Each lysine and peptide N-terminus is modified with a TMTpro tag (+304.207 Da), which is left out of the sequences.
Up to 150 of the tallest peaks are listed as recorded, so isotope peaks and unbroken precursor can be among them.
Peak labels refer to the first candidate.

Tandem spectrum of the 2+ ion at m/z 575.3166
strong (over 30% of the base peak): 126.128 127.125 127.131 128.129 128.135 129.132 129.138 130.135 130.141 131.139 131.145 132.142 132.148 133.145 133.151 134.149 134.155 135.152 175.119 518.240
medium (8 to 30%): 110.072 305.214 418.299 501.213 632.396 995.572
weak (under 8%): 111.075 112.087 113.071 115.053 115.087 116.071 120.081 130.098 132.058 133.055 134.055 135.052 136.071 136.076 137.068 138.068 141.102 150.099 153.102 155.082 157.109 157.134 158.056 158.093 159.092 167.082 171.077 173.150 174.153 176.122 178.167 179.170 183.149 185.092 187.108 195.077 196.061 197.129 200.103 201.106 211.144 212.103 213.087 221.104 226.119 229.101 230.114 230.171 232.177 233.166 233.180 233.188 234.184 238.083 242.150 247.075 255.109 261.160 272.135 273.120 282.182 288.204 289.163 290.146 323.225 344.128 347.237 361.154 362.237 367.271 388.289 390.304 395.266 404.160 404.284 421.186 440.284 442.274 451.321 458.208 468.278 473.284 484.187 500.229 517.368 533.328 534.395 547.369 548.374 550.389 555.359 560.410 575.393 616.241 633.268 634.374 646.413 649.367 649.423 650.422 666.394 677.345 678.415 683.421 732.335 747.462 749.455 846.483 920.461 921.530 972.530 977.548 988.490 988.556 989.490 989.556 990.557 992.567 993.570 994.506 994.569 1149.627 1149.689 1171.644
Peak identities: [(175.119, "y(1)"), (290.146, "y(2)"), (421.186, "y(3)"), (518.240, "y(4)"), (633.268, "y(5)"), (732.335, "y(6)"), (418.299, "b(1)"), (517.368, "b(2)"), (632.396, "b(3)"), (157.109, "y(1)-18"), (158.093, "y(1)-17"), (272.135, "y(2)-18"), (273.120, "y(2)-17"), (404.160, "y(3)-17"), (500.229, "y(4)-18"), (501.213, "y(4)-17"), (616.241, "y(5)-17"), (390.304, "a(1)"), (1149.627, "parent"), (185.092, "int. DP-28"), (201.106, "int. PM-28"), (213.087, "int. DP"), (229.101, "int. PM"), (247.075, "int. MD"), (344.128, "int. DPM"), (112.087, "imm. R-17"), (305.214, "tag ion"), (126.128, "reporter ion"), (127.125, "reporter ion"), (127.131, "reporter ion"), (128.129, "reporter ion"), (128.135, "reporter ion"), (129.132, "reporter ion"), (129.138, "reporter ion"), (130.135, "reporter ion"), (130.141, "reporter ion"), (131.139, "reporter ion"), (131.145, "reporter ion"), (132.142, "reporter ion"), (132.148, "reporter ion"), (133.145, "reporter ion"), (133.151, "reporter ion"), (134.149, "reporter ion"), (134.155, "reporter ion"), (135.152, "reporter ion"), (176.122, "y(1) M+1")]
Interpretation: LVDPMDR (confidence 95%)
Chemical formula: C43[13C]7H85N11[15N]2O15S
Residues the ladder does not order: none

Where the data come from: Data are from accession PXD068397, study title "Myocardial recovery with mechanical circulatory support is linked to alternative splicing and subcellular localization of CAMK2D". Sample from Homo sapiens. The study seeks molecular signatures of myocardial recovery (reverse remodeling) after left ventricular assist device support in heart failure. Paired pre- and post-LVAD myocardial samples from responders and non-responders, plus non-failing control hearts, were profiled by RNA-seq and TMT proteomics and phosphoproteomics, with follow-up in rodent cardiomyocytes and engineered heart tissues. Proteins were subjected to digestion with trypsin. Run on Q Exactive HF-X. Peaks come from MaxQuant's processed lists, in which most multiply charged fragments are given as 1+.